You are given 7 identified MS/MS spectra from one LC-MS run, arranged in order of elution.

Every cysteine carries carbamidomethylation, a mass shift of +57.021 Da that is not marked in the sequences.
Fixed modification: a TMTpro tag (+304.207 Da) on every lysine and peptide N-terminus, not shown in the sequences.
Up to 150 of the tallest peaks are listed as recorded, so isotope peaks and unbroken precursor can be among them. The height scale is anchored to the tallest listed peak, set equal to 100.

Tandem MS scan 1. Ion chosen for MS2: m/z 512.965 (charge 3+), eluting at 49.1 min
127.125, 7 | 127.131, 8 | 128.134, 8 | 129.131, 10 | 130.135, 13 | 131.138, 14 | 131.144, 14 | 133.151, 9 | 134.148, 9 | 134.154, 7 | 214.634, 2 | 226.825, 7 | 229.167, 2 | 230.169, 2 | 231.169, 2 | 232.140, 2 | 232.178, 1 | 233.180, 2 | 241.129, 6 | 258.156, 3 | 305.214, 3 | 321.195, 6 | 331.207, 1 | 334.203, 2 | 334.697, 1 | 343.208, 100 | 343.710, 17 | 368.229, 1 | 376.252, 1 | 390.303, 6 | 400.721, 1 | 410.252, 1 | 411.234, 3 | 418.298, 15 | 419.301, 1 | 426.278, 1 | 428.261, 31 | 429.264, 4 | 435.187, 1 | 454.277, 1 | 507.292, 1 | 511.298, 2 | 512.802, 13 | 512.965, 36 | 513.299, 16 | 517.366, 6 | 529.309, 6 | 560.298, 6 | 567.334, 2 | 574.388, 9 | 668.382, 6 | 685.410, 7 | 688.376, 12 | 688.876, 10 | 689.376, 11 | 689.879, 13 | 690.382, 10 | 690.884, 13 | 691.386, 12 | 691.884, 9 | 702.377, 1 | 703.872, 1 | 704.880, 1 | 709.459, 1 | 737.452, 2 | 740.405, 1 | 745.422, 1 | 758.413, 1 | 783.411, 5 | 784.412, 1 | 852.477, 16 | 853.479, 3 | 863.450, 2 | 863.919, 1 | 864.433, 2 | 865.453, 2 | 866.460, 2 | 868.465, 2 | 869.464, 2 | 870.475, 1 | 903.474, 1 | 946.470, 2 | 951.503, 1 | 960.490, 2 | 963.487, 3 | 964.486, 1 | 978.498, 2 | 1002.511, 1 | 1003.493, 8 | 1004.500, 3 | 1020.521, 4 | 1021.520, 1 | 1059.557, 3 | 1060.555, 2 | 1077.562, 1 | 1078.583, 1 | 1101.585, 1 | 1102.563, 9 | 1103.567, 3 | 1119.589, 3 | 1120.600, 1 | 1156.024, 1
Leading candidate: IVGYDTRPVGR
Estimated probability: 99%
Chemical formula: C62[13C]7H114N18[15N]2O19 | Intensity explained: 72% | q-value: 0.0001 | Protein's organism: Bdellovibrio bacteriovorus | Precursor neutral mass: 1535.873 Da
Annotated peaks:
ion	m/z
tag reporter	127.125
tag reporter	127.131
tag reporter	128.134
tag reporter	129.131
tag reporter	130.135
tag reporter	131.138
tag reporter	131.144
tag reporter	133.151
tag reporter	134.148
tag reporter	134.154
y4^2	214.634
y2	232.140
int TR	258.156
whole tag	305.214
y3	331.207
y6-H2O^2	334.203
y6-NH3^2	334.697
y6^2	343.208
y6^2 isotope	343.710
a1	390.303
y7^2	400.721
y4-H2O	410.252
y4-NH3	411.234
b1	418.298
b1 isotope	419.301
y4	428.261
y4 isotope	429.264
int VGYD	435.187
int TRPV	454.277
parent-NH3^3	507.292
parent^3	512.965
parent^3 isotope	513.299
b2	517.366
y10^2	560.298
y5-NH3	567.334
b3	574.388
y6-NH3	668.382
y6	685.410
a4	709.459
b4	737.452
y7-NH3	783.411
y7-NH3 isotope	784.412
b5	852.477
b5 isotope	853.479
y8-NH3	946.470
y9-H2O	1002.511
y9-NH3	1003.493
y9-NH3 isotope	1004.500
y9	1020.521
y9 isotope	1021.520
y10-H2O	1101.585
y10-NH3	1102.563
y10-NH3 isotope	1103.567
y10	1119.589
y10 isotope	1120.600

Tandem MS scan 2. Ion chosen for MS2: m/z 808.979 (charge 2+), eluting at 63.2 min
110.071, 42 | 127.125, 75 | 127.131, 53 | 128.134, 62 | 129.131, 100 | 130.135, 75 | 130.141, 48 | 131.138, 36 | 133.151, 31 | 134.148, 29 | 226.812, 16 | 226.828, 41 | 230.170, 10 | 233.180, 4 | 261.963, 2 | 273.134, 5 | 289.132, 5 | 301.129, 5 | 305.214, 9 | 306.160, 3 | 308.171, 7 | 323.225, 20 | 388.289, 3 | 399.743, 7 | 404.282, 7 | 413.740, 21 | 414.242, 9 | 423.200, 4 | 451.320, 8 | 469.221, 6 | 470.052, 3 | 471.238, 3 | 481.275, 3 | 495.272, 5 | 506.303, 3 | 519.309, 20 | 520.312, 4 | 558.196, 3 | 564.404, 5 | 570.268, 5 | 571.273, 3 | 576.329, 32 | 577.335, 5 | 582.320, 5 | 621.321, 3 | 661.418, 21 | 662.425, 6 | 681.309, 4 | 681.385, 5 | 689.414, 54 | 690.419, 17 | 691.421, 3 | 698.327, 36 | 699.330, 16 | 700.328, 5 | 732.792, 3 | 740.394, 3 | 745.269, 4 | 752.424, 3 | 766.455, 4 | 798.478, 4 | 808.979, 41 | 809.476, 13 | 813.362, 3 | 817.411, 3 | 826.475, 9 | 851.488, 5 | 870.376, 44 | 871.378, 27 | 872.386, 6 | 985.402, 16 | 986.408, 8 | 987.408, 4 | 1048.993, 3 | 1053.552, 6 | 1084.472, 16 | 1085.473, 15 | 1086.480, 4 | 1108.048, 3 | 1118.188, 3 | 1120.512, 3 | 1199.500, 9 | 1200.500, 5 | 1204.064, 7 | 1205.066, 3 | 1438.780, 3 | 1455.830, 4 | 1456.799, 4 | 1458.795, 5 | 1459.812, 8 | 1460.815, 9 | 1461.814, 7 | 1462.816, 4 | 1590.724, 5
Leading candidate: YNVAVSDIK
Estimated probability: 90%
Chemical formula: C61[13C]14H123N13[15N]4O21 | Intensity explained: 48% | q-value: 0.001 | Protein's organism: Bdellovibrio bacteriovorus | Precursor neutral mass: 1615.943 Da
Annotated peaks:
ion	m/z
tag reporter	127.125
tag reporter	127.131
tag reporter	128.134
tag reporter	129.131
tag reporter	130.135
tag reporter	130.141
tag reporter	131.138
tag reporter	133.151
tag reporter	134.148
whole tag	305.214
y1	451.320
y2	564.404
b2	582.320
y3-H2O	661.418
y3-H2O isotope	662.425
b3	681.385
b4	752.424
y4	766.455
parent^2	808.979
parent^2 isotope	809.476
b5	851.488
b7	1053.552

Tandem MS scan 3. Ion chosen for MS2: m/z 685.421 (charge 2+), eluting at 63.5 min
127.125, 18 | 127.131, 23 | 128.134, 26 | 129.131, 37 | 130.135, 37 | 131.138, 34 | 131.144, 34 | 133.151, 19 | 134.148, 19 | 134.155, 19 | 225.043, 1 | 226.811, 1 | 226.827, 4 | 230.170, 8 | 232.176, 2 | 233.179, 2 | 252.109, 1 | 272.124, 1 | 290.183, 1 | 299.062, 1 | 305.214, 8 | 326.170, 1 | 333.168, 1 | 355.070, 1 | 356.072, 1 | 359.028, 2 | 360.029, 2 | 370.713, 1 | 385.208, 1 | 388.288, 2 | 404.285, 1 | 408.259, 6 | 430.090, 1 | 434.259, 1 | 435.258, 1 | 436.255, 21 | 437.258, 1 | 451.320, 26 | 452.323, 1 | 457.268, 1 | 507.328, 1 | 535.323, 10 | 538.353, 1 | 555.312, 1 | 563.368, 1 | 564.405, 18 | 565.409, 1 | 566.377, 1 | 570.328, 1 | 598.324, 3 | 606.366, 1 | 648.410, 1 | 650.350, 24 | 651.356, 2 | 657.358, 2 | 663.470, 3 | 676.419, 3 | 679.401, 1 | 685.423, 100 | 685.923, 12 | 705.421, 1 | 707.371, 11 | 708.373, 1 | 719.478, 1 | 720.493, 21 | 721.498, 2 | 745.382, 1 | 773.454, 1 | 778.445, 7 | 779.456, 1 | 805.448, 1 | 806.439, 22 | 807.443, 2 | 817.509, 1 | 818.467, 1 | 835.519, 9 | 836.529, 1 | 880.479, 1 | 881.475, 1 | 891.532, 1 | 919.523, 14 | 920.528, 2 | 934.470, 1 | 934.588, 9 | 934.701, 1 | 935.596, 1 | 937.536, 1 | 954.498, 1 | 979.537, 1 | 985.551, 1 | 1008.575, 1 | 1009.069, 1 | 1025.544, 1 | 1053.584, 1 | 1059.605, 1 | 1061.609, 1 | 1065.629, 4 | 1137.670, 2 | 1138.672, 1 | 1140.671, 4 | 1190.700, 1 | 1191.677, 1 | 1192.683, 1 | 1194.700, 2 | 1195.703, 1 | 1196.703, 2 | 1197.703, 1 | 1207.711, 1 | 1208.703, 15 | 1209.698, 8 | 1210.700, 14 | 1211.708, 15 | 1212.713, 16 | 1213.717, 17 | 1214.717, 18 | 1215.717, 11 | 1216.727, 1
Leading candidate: MVDGVIK
Estimated probability: 99%
Chemical formula: C49[13C]14H110N10[15N]4O16S | Intensity explained: 76% | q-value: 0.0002 | Protein's organism: Bdellovibrio bacteriovorus | Precursor neutral mass: 1368.827 Da
Annotated peaks:
ion	m/z
tag reporter	127.125
tag reporter	127.131
tag reporter	128.134
tag reporter	129.131
tag reporter	130.135
tag reporter	131.138
tag reporter	131.144
tag reporter	133.151
tag reporter	134.148
tag reporter	134.155
int VDG	272.124
whole tag	305.214
int DGVI	385.208
a1	408.259
b1	436.255
b1 isotope	437.258
y1	451.320
y1 isotope	452.323
a2	507.328
b2	535.323
y2	564.405
y2 isotope	565.409
b3	650.350
b3 isotope	651.356
y3	663.470
parent-H2O^2	676.419
parent^2	685.423
parent^2 isotope	685.923
b4	707.371
b4 isotope	708.373
y4	720.493
y4 isotope	721.498
a5	778.445
b5	806.439
b5 isotope	807.443
y5-H2O	817.509
y5	835.519
y5 isotope	836.529
a6	891.532
b6	919.523
b6 isotope	920.528
y6	934.588
y6 isotope	935.596

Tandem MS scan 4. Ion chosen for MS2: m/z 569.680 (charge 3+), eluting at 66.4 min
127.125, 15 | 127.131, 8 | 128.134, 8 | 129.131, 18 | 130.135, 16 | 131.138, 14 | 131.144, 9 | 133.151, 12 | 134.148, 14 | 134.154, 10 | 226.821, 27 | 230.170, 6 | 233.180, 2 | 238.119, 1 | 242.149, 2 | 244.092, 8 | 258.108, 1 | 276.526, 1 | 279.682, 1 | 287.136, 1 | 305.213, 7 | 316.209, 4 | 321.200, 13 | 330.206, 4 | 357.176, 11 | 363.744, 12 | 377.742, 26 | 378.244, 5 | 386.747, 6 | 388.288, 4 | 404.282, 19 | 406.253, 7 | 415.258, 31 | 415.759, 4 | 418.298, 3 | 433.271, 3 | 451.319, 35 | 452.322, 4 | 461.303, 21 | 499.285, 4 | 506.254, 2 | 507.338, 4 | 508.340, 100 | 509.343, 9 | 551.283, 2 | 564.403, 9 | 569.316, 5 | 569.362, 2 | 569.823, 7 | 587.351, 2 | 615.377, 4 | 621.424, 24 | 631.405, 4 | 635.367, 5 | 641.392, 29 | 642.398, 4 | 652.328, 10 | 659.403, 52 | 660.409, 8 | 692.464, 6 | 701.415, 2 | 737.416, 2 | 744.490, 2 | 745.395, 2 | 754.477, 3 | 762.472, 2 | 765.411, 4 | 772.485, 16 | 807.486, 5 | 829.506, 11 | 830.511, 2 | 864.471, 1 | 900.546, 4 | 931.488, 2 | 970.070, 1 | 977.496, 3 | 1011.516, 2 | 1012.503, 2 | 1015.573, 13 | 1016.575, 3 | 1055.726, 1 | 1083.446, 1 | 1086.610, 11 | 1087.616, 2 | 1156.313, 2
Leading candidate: VGPTLGADAIGK
Estimated probability: 99%
Chemical formula: C64[13C]14H133N15[15N]4O22 | Intensity explained: 69% | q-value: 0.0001 | Protein's organism: Bdellovibrio bacteriovorus | Precursor neutral mass: 1706.018 Da
Annotated peaks:
ion	m/z
tag reporter	127.125
tag reporter	127.131
tag reporter	128.134
tag reporter	129.131
tag reporter	130.135
tag reporter	131.138
tag reporter	131.144
tag reporter	133.151
tag reporter	134.148
tag reporter	134.154
int LGA	242.149
int GAD	244.092
int ADA	258.108
whole tag	305.213
int LGAD	357.176
b1	404.282
y1	451.319
y1 isotope	452.322
b2	461.303
y2	508.340
y2 isotope	509.343
y3	621.424
a4	631.405
b4-H2O	641.392
b4-H2O isotope	642.398
b4	659.403
b4 isotope	660.409
y4	692.464
a5	744.490
b5-H2O	754.477
b5	772.485
y5	807.486
b6	829.506
b6 isotope	830.511
b7	900.546
b8	1015.573
b8 isotope	1016.575
b9	1086.610
b9 isotope	1087.616

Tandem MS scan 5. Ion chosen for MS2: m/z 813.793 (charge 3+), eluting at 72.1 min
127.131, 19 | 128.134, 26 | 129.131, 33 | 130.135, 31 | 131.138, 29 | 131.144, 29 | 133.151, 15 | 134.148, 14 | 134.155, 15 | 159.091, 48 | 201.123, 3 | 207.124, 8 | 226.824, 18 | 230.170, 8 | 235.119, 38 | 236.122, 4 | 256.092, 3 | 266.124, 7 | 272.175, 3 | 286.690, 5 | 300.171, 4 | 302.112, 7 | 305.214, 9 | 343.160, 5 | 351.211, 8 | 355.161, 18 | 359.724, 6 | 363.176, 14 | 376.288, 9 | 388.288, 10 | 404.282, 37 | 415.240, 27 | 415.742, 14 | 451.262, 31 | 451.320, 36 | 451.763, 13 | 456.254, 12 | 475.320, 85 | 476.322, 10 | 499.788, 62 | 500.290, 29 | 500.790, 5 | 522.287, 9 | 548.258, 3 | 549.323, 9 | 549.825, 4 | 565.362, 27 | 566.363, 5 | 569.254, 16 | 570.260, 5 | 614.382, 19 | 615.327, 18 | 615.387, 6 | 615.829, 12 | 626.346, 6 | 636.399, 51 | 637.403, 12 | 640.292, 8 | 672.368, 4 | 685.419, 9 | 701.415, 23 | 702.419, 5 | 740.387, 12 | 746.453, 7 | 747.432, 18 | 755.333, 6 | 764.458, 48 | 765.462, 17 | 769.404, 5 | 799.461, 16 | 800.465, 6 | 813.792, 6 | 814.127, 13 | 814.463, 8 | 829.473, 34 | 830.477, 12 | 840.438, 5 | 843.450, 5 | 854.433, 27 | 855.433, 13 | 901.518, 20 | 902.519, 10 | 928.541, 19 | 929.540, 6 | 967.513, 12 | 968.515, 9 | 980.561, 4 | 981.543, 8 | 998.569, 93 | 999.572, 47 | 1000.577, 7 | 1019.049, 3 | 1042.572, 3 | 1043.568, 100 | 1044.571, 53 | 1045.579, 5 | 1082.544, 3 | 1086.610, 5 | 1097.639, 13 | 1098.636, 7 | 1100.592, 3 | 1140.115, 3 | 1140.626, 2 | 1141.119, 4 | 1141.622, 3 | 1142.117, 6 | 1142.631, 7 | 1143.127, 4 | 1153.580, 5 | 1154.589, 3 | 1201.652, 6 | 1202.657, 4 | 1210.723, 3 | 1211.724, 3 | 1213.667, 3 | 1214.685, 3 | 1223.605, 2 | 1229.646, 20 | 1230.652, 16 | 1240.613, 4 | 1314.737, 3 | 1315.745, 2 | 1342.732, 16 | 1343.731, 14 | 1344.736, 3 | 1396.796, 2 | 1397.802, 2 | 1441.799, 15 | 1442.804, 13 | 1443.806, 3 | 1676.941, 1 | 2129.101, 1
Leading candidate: VAPEQVDWIVPHQANK
Estimated probability: 99%
Chemical formula: C99[13C]14H177N25[15N]4O30 | Intensity explained: 80% | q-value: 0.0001 | Protein's organism: Bdellovibrio bacteriovorus | Precursor neutral mass: 2438.357 Da
Annotated peaks:
ion	m/z
tag reporter	127.131
tag reporter	128.134
tag reporter	129.131
tag reporter	130.135
tag reporter	131.138
tag reporter	131.144
tag reporter	133.151
tag reporter	134.148
tag reporter	134.155
imm(W)	159.091
int PH-CO	207.124
int PH	235.119
int PH isotope	236.122
int HQ	266.124
int WI-CO	272.175
int WI	300.171
int DW	302.112
whole tag	305.214
int QVD	343.160
int PEQ	355.161
int PHQ	363.176
a1	376.288
b1	404.282
y5^2	451.262
y1	451.320
y5^2 isotope	451.763
b2	475.320
b2 isotope	476.322
y6^2	499.788
y6^2 isotope	500.290
y6^2 2nd isotope	500.790
int PHQAN	548.258
y7^2	549.323
y7^2 isotope	549.825
y2	565.362
y2 isotope	566.363
int PEQVD	569.254
int PEQVD isotope	570.260
y3	636.399
y3 isotope	637.403
b4	701.415
b4 isotope	702.419
y4-H2O	746.453
y4-NH3	747.432
int PEQVDW	755.333
y4	764.458
y4 isotope	765.462
parent^3	813.792
parent^3 isotope	814.127
parent^3 2nd isotope	814.463
b5	829.473
b5 isotope	830.477
y5	901.518
y5 isotope	902.519
b6	928.541
b6 isotope	929.540
y6-NH3	981.543
y6	998.569
y6 isotope	999.572
y6 2nd isotope	1000.577
b7	1043.568
b7 isotope	1044.571
b7 2nd isotope	1045.579
y7	1097.639
y7 isotope	1098.636
a8	1201.652
a8 isotope	1202.657
y8	1210.723
y8 isotope	1211.724
b8	1229.646
b8 isotope	1230.652
a9	1314.737
a9 isotope	1315.745
b9	1342.732
b9 isotope	1343.731
b9 2nd isotope	1344.736
y9	1396.796
y9 isotope	1397.802
b10	1441.799
b10 isotope	1442.804
b10 2nd isotope	1443.806

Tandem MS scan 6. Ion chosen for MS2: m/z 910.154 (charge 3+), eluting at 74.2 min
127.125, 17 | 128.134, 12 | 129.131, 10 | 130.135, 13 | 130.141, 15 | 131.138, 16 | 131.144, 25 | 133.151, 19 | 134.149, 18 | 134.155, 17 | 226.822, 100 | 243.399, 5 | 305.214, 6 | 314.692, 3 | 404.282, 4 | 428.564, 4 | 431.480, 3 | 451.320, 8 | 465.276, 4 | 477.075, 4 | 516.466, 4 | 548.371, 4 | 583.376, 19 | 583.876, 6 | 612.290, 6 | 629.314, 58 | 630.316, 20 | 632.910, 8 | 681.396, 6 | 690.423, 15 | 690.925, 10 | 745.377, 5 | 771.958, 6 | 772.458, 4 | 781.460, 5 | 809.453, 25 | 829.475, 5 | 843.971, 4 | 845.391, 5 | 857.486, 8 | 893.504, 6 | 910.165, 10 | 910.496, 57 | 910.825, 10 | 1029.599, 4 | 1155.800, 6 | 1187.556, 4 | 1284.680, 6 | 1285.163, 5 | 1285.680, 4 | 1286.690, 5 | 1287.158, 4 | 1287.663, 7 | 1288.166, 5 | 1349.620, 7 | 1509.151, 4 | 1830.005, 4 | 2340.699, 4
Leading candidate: KVTLDVDYNGAVTDPWGNR
Estimated probability: 90%
Chemical formula: C109[13C]14H192N28[15N]4O37 | Intensity explained: 50% | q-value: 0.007 | Protein's organism: Bdellovibrio bacteriovorus | Precursor neutral mass: 2727.440 Da
Annotated peaks:
ion	m/z
tag reporter	127.125
tag reporter	128.134
tag reporter	129.131
tag reporter	130.135
tag reporter	130.141
tag reporter	131.138
tag reporter	131.144
tag reporter	133.151
tag reporter	134.149
tag reporter	134.155
whole tag	305.214
b5^2	583.376
b5^2 isotope	583.876
y5-NH3	612.290
y5	629.314
y5 isotope	630.316
b6^2	632.910
b7^2	690.423
b7^2 isotope	690.925
b8^2	771.958
b8^2 isotope	772.458
y7	845.391
b10^2	857.486
y12	1349.620

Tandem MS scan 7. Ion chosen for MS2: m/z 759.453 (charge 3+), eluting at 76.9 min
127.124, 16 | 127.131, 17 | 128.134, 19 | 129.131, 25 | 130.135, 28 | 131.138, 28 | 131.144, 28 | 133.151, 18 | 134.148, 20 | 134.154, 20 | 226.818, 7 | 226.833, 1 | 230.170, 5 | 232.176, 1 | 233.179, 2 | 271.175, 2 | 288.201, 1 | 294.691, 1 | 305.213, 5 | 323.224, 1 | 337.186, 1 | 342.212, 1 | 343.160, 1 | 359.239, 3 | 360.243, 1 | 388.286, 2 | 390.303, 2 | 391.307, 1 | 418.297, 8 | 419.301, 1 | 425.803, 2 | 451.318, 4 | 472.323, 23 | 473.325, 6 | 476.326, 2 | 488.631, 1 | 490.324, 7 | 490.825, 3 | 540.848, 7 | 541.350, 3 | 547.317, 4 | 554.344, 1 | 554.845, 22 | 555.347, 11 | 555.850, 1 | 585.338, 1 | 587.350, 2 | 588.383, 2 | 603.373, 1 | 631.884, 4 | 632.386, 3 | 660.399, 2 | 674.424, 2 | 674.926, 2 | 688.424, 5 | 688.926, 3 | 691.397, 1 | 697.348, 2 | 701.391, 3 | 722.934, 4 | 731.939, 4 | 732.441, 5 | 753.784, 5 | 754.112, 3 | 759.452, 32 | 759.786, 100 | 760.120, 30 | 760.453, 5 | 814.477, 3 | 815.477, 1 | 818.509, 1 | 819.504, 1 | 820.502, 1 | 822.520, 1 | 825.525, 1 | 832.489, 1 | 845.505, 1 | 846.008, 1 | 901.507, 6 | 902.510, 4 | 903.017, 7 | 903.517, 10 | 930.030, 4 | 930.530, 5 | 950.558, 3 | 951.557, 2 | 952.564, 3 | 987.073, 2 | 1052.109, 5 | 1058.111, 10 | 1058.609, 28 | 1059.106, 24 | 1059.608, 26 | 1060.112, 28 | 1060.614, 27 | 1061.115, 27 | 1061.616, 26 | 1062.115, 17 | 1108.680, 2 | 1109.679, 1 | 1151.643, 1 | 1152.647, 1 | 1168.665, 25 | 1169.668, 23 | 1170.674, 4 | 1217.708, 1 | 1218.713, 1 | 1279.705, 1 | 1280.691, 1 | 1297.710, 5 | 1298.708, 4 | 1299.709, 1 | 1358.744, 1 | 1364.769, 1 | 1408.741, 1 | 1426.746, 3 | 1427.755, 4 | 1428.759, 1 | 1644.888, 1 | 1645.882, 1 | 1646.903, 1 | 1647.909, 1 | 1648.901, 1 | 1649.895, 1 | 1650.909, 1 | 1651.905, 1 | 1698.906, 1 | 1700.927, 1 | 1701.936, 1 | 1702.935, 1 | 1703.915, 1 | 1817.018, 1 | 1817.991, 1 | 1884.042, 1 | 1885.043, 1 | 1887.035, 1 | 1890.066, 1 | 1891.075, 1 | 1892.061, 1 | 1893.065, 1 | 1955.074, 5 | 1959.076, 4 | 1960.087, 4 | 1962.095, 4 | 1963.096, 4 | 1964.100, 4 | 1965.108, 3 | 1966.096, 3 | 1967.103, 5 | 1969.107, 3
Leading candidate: LKEEPGLSINDLALR
Estimated probability: 99%
Chemical formula: C89[13C]14H176N22[15N]4O30 | Intensity explained: 51% | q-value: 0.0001 | Protein's organism: Bdellovibrio bacteriovorus | Precursor neutral mass: 2275.337 Da
Annotated peaks:
ion	m/z
tag reporter	127.124
tag reporter	127.131
tag reporter	128.134
tag reporter	129.131
tag reporter	130.135
tag reporter	131.138
tag reporter	131.144
tag reporter	133.151
tag reporter	134.148
tag reporter	134.154
y2-NH3	271.175
y2	288.201
whole tag	305.213
y3-NH3	342.212
int IND	343.160
y3	359.239
y3 isotope	360.243
a1	390.303
a1 isotope	391.307
b1	418.297
b1 isotope	419.301
b2^2	425.803
y4	472.323
y4 isotope	473.325
b3^2	490.324
b3^2 isotope	490.825
b4^2	554.845
b4^2 isotope	555.347
b4^2 2nd isotope	555.850
y5	587.350
b5^2	603.373
b6^2	631.884
b6^2 isotope	632.386
b7^2	688.424
b7^2 isotope	688.926
int KEE	691.397
y6	701.391
b8-H2O^2	722.934
b8^2	731.939
b8^2 isotope	732.441
parent^3	759.452
y7	814.477
y7 isotope	815.477
b10^2	845.505
b10^2 isotope	846.008
y8	901.507
y8 isotope	902.510
b11^2	903.017
b11^2 isotope	903.517
y14^2	930.030
y14^2 isotope	930.530
b12-H2O^2	950.558
b4	1108.680
b4 isotope	1109.679
y11-NH3	1151.643
y11-NH3 isotope	1152.647
y11	1168.665
y11 isotope	1169.668
y11 2nd isotope	1170.674
y12-H2O	1279.705
y12-NH3	1280.691
y12	1297.710
y12 isotope	1298.708
y12 2nd isotope	1299.709
y13-H2O	1408.741
y13	1426.746
y13 isotope	1427.755
y13 2nd isotope	1428.759

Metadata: The sample under study is from Bdellovibrio bacteriovorus HD100. The sample: strain: HD100 and K-12 MG1655; material: cell pellet; genotype: wild type; medium: Ca/HEPES buffer. The enzyme used for digestion was trypsin. The data come from Orbitrap Fusion Lumos.